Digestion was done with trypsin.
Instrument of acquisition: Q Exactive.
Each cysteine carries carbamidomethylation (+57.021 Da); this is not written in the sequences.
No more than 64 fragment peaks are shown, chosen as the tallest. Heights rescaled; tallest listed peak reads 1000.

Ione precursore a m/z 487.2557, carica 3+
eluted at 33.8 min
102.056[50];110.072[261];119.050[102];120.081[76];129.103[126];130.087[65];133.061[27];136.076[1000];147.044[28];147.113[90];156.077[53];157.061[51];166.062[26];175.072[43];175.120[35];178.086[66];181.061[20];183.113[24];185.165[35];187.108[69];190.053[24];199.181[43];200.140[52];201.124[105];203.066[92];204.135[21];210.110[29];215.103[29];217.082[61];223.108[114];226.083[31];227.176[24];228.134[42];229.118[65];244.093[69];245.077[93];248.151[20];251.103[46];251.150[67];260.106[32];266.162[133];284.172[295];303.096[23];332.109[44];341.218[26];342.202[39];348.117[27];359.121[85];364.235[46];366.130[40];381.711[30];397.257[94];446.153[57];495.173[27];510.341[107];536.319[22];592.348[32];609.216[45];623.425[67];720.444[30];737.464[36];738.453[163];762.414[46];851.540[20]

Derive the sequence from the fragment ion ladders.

The precursor has m/z 487.2557 and charge 3+, which gives a neutral mass of 1458.745 Da.

y series, read from the C-terminus, beginning at water plus a proton (19.018):
y1 147.113: +128.095 = K
y2 284.172: +137.059 = H
y3 397.257: +113.085 = L/I
y4 510.341: +113.084 = L/I
y5 623.425: +113.084 = L/I
y6 738.453: +115.028 = a mass that would fit D
y7 851.540: +113.087 = L/I
Step from the last y ion to MH+: 608.21 = a gap, not read here

Series: b; read from: N-terminus; start: a proton (1.007):
b2 251.103: +250.096 = tentatively S + Y, order unknown
b3 366.130: +115.027 = D
b4 495.173: +129.043 = E
b5 609.216: +114.043 = N

The steps fix {250.096}DENL{115.028}LLLHK, where a mass stands for residues that they leave open. Read L as L or I.

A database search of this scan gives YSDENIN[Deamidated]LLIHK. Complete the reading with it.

The gap of 250.096 is YS, calculated 250.095.
The gap of 115.028 is N[Deamidated], calculated 115.027.
Calculated mass 1458.735 Da; observed 1458.745 Da.

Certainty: confident, 98%
Fragment ions: 136.076 Imm-Y, 284.172 y2+, 110.072 Imm-H, 738.453 y6+, 266.162 y2-H2O+, 129.103 y1-H2O+, 223.108 a2+, 510.341 y4+, 201.124 internal IN[Deamidated]-CO, 397.257 y3+, 245.077 internal DE, 203.066 internal SD, 147.113 y1+, 359.121 internal DEN, 244.093 internal EN, 623.425 y5+, 251.150 internal IH, 229.118 internal IN[Deamidated], 130.087 y1-NH3+, 217.082 internal DE-CO, 446.153 internal SDEN, 200.140 internal NI-CO, 102.056 Imm-E, 364.235 internal LIH, 251.103 b2+, 609.216 b5+, 332.109 internal SDE, 175.072 internal SD-CO, 199.181 internal LL-CO, 228.134 internal NI, 366.130 b3+, 342.202 internal IN[Deamidated]L, 226.083 internal EN-H2O, 495.173 b4+, 348.117 b3-H2O+, 227.176 internal LL, 851.540 y7+